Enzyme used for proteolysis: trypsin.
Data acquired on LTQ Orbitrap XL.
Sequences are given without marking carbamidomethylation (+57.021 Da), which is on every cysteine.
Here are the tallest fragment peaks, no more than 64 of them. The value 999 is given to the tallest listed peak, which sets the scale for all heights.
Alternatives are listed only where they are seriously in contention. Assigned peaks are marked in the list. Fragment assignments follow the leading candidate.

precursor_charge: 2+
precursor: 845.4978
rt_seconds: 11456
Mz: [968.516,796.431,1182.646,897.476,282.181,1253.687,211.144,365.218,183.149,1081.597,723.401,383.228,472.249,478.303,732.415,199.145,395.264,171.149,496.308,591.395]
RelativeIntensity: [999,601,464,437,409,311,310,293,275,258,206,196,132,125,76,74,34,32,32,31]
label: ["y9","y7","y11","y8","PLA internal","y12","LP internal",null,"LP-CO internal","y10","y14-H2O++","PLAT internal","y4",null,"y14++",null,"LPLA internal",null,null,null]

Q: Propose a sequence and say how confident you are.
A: LLPLATIATPNLPEAR, 99%

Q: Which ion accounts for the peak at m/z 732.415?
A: Ion y14++ is the peak at m/z 732.415: the last 14 residues (PLATIATPNLPEAR), charge 2+.

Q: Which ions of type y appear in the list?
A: y4, y7, y8, y9, y10, y11, y12 and y14.

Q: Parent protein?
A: hydroxymethylpyrimidine kinase (thiD, Q88DP2), residues 133 to 148.